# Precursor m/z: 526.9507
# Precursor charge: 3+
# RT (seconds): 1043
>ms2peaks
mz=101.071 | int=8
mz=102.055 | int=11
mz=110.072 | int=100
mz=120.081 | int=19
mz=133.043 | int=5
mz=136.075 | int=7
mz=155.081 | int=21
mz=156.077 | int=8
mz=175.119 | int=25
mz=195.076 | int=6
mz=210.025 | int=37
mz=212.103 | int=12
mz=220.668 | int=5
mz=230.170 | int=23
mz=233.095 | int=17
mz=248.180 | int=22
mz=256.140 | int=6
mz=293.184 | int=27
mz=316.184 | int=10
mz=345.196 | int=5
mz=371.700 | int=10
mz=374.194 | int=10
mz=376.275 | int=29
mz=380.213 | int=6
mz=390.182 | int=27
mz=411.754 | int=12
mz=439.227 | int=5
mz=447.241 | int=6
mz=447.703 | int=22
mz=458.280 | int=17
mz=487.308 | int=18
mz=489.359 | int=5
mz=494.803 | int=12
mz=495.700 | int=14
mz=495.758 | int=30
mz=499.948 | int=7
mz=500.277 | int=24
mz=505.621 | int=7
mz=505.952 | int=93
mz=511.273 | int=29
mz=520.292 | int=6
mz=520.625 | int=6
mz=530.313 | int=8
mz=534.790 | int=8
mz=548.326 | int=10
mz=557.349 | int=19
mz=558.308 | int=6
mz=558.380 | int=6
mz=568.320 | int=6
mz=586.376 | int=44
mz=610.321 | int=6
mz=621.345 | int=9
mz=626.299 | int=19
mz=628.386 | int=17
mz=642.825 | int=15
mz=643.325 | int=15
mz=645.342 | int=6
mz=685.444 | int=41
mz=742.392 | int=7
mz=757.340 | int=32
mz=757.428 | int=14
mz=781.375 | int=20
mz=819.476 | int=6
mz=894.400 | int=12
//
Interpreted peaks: 175.119 (y1), 511.273 (y4), 256.140 (y4++), 626.299 (y5), 757.340 (y6), 894.400 (y7), 447.703 (y7++), 487.308 (b3), 586.376 (b4), 685.444 (b5), 411.754 (b6++), 534.790 (b8++), 558.380 (a4), 101.071 (Q immonium), 110.072 (H immonium), 230.170 (whole tag)
Hits:
- [TMT6plex]-SLGVVHMDHQAR (prob. 99%)
Chemical formula: C64[13C]4H112N21[15N]O19S
Calculated monoisotopic mass: 1577.8299 Da
Precursor error: +0.2 ppm
Observed mass: 1577.830 Da
Residues the ladder does not order: S1-G3, H9-A11

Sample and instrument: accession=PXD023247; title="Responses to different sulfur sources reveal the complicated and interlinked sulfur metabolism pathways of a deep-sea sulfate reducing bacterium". The sample originates from Oceanidesulfovibrio marinus. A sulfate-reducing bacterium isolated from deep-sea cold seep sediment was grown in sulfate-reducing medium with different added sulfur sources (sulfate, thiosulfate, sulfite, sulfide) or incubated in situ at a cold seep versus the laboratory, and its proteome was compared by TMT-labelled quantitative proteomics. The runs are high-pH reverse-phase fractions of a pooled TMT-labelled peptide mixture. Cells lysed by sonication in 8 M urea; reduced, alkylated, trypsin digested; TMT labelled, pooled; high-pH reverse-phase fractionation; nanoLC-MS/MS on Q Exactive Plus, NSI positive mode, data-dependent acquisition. Conditions of this sample: run type: fraction series; strain: CS1; material: cells. Enzyme used for proteolysis: trypsin. Instrument and fragmentation method: Q Exactive Plus, HCD.